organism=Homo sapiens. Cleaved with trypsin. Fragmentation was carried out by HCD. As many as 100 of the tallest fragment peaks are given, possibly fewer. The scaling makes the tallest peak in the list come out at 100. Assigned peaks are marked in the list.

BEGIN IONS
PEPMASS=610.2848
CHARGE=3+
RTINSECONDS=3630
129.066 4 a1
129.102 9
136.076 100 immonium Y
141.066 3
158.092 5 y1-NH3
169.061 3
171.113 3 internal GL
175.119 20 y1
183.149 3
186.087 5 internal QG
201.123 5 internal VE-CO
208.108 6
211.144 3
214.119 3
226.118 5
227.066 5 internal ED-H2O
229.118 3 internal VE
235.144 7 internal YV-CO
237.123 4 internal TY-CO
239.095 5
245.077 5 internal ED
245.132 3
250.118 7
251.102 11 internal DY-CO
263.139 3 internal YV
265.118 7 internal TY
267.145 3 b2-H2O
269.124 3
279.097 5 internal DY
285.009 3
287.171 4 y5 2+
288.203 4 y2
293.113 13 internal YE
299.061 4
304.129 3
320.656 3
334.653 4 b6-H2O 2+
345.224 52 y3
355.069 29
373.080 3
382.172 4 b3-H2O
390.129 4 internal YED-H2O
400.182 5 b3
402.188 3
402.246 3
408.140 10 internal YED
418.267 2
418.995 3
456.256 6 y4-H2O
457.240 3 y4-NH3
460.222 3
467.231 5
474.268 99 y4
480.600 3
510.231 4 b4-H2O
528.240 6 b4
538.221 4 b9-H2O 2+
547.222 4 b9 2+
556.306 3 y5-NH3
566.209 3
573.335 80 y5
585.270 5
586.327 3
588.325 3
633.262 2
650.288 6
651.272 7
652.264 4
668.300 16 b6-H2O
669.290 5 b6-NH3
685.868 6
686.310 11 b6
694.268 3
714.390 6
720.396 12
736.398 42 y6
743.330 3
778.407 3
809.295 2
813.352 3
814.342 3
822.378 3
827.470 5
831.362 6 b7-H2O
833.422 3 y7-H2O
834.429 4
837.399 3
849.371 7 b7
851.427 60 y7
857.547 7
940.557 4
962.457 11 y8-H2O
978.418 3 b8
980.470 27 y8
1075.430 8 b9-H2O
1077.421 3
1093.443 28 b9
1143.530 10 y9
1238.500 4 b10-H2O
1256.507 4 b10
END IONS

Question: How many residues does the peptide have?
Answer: 15 residues in total.

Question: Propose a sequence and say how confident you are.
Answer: [+42.0106]-NKDQGTYEDYVEGLR [very strong]

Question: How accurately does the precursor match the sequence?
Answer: Referenced to the computed m/z of 610.2831, the error is +2.8 ppm.

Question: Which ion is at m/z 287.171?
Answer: m/z 287.171 corresponds to y5 2+, i.e. the last 5 residues (VEGLR), charge 2+.